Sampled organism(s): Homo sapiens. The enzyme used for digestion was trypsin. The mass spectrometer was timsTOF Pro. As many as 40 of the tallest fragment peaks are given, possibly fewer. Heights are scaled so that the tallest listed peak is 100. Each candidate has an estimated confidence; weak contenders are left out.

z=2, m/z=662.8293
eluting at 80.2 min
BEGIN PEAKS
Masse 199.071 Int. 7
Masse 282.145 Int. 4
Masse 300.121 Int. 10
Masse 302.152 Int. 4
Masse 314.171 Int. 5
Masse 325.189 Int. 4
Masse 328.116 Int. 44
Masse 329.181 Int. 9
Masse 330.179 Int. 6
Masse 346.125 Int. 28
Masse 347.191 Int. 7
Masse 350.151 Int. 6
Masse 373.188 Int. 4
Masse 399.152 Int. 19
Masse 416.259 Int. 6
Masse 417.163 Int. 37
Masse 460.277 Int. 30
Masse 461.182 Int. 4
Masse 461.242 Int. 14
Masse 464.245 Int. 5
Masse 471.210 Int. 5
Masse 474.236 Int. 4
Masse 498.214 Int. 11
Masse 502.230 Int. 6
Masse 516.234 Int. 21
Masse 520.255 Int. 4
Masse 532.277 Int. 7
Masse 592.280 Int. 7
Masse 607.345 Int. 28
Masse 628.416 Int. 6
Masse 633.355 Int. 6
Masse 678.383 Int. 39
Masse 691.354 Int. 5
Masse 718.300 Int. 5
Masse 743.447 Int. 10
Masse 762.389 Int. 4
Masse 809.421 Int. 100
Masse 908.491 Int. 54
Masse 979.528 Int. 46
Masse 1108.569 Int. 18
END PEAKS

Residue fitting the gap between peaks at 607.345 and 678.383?
The gap amounts to 71.038; the matching residue is alanine (A) at residue mass 71.037.

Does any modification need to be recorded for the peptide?
No, there is none to report.

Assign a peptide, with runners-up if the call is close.
DTEAVMAFLEAK
Conf.: 99%

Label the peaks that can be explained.
b(2)-H2O: 199.071
int AVM: 302.152
int LEA: 314.171
b(3)-H2O: 328.116
y(3)-H2O: 329.181
b(3): 346.125
y(3): 347.191
int MAF: 350.151
int AVMA: 373.188
b(4)-H2O: 399.152
b(4): 417.163
y(4): 460.277
int AFLE: 461.242
b(5)-H2O: 498.214
b(5): 516.234
y(5): 607.345
y(6): 678.383
b(7): 718.300
y(7): 809.421
y(8): 908.491
y(9): 979.528
y(10): 1108.569

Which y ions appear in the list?
y3, y4, y5, y6, y7, y8, y9 and y10.

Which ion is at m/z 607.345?
The signal at m/z 607.345 is annotated y(5): the last 5 residues (FLEAK), charge 1+.